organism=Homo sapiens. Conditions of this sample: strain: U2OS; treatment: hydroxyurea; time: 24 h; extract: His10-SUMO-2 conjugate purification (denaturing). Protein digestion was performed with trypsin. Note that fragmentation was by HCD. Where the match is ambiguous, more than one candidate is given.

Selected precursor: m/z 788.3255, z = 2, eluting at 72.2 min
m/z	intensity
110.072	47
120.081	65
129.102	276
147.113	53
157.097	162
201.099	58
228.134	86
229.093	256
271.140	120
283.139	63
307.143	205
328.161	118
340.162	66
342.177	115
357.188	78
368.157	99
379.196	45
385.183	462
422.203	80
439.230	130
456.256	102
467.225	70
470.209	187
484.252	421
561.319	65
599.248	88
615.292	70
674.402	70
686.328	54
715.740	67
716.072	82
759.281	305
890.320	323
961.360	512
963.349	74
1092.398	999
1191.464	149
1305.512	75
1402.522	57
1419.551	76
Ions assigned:
147.113	y_1
307.143	y_2
470.209	y_3
599.248	y_4
759.281	y_5
890.320	y_6
961.360	y_7
1092.398	y_8
1191.464	y_9
1305.512	y_10
1419.551	y_11
157.097	b_1
271.140	b_2
385.183	b_3
484.252	b_4
615.292	b_5
686.328	b_6
1402.522	y_11-NH3
368.157	b_3-NH3
467.225	b_4-NH3
129.102	a_1
357.188	a_3
456.256	a_4
201.099	internal NN-CO
229.093	internal NN
328.161	internal NNV
Peptide: (carb)-INNVMAMC(cam)EYC(cam)K
Assignment confidence: 0.99
Alternatives: none
PTMs: carbamylation on the N-terminus, carbamidomethylation on C8 and carbamidomethylation on C11
Elemental formula: C63H102N18O21S4
Calculated mass: 1574.6350 Da
Cleavages seen: 11 of 11
From protein: Zinc finger MYM-type protein 4 (ZMYM4, Q5VZL5)
Neutral mass: 1574.636 Da